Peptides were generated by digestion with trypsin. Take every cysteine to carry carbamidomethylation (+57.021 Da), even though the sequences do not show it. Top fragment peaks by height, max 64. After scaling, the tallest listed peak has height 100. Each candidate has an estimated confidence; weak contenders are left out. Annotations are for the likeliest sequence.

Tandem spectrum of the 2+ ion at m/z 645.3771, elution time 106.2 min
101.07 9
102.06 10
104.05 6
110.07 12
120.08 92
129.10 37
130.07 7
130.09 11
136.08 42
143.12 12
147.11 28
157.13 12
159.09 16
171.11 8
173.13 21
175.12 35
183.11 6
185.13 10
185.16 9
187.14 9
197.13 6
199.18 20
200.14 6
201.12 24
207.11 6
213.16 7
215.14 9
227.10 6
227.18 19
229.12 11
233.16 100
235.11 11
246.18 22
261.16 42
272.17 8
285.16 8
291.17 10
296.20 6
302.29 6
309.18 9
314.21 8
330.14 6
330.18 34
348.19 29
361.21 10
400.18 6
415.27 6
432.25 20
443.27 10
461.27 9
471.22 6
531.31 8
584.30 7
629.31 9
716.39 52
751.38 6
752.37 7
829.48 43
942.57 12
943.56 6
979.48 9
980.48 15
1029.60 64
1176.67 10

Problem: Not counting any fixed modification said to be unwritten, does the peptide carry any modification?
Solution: No.

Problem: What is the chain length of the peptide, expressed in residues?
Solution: A total of 12 residues.

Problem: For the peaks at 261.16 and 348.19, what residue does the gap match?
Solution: They sit 87.03 apart, and that matches serine (S) (residue mass 87.03).

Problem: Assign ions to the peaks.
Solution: 147.11: y1 | 246.18: y2 | 361.21: y3 | 432.25: y4 | 531.31: y5 | 716.39: y7 | 829.48: y8 | 942.57: y9 | 1029.60: y10 | 1176.67: y11 | 261.16: b2 | 348.19: b3 | 461.27: b4 | 129.10: y1-H2O | 130.09: y1-NH3 | 330.18: b3-H2O | 443.27: b4-H2O | 233.16: a2 | 143.12: int. VA-CO | 157.13: int. LA-CO | 171.11: int. VA | 173.13: int. SL-CO | 183.11: int. SL-H2O | 185.13: int. LA | 199.18: int. LL-CO | 201.12: int. SL | 207.11: int. FS-CO | 227.18: int. LL | 235.11: int. FS | 285.16: int. ANV | 296.20: int. SLL-H2O | 314.21: int. SLL | 400.18: int. NVAD | 120.08: immonium F

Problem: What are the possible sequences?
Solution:
- LFSLLANVADVK (0.99)

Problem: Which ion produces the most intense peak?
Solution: The ion a2 gives the peak at m/z 233.16; it corresponds to the first 2 residues (LF), charge 1+, minus CO.

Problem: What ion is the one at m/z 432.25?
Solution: m/z 432.25 is assigned as y4, that is, the last 4 residues (ADVK), charge 1+.

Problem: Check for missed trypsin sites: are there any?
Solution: The peptide contains none.

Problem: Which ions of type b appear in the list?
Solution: b2, b3 and b4.